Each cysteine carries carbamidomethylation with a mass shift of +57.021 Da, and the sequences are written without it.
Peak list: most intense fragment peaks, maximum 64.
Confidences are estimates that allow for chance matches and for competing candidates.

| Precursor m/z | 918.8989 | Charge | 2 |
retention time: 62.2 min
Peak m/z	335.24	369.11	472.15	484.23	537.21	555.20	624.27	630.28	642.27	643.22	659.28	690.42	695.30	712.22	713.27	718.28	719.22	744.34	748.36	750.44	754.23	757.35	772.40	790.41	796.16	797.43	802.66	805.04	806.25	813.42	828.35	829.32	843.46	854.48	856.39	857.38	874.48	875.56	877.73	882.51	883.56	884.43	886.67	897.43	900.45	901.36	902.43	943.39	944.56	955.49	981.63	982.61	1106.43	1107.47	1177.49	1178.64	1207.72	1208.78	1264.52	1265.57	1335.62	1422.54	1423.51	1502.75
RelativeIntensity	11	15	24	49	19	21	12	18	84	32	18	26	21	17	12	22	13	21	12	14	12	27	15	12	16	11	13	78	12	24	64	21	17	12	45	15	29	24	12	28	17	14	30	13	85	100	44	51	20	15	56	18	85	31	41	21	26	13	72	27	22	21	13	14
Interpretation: EVWSASAYDADGLHCR
Confidence: 99%
Monoisotopic mass: 1835.7897 Da; Mass error: -3.5 ppm; Matched intensity: 47%; Backbone bonds with an ion: 13 of 15; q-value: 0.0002; Protein's organism: Myxococcus xanthus; Order not shown by the fragments: G12-L13, C15-R16
Annotation:
335.24: y2
472.15: y3
484.23: b4-H2O
555.20: b5-H2O
624.27: y5-H2O
642.27: y5
643.22: y5 M+1
757.35: y6
805.04: y14²⁺
828.35: y7
829.32: y7 M+1
854.48: y15²⁺
943.39: y8
944.56: y8 M+1
1106.43: y9
1107.47: y9 M+1
1177.49: y10
1178.64: y10 M+1
1264.52: y11
1265.57: y11 M+1
1335.62: y12
1422.54: y13
1423.51: y13 M+1
1502.75: b14

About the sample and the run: Biological source: Myxococcus xanthus DK 1622. Sample conditions: strain: DK1622; material: colony cells from interaction zone; medium: CTT agar (1.5%); pairing: wild type with wild type (non-boundary); genotype: wild type. Proteolysis: trypsin. Recorded with CID fragmentation (instrument: LTQ Orbitrap Velos). Fragment m/z values are accurate only to about 0.5.